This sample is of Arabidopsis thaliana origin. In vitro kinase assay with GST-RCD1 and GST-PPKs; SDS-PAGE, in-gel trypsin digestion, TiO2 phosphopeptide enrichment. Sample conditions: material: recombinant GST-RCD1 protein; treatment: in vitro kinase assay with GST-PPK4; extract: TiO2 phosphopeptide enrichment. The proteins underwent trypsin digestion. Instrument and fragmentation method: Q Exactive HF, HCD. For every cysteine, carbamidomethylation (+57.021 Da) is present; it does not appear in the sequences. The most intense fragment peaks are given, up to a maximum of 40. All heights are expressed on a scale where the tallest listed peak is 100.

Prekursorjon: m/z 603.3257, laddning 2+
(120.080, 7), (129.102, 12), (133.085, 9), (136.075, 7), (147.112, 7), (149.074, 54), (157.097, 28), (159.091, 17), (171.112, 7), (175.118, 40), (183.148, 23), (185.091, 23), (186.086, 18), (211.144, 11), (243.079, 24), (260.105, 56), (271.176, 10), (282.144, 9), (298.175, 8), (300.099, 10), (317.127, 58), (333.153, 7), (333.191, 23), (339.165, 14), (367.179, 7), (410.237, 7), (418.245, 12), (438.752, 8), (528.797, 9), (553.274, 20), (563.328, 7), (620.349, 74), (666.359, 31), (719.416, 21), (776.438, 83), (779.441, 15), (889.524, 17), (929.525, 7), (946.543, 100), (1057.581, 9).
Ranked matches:
  MQGLGVGGAFIR | 99%
Modified residues: none | Molecular formula: C53H88N16O14S | Theoretical neutral mass: 1204.6387 Da | Backbone bonds with an ion: 7 of 11 | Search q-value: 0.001 | Peptide ends: one end was not made by the enzyme | Order not fixed by the main ion series: M1-Q2, G8-I11
Fragment assignments:
120.080: immonium F
129.102: int(GV-CO)
157.097: int(GV)
171.112: int(GL)
175.118: y(1)
186.086: int(QG)
243.079: b(2)-NH3
260.105: b(2)
271.176: y(2)-NH3
300.099: b(3)-NH3
317.127: b(3)
333.153: int(GGAF)
418.245: y(3)-NH3
563.328: y(5)
620.349: y(6)
719.416: y(7)
776.438: y(8)
889.524: y(9)
929.525: y(10)-NH3
946.543: y(10)
1057.581: y(11)-NH3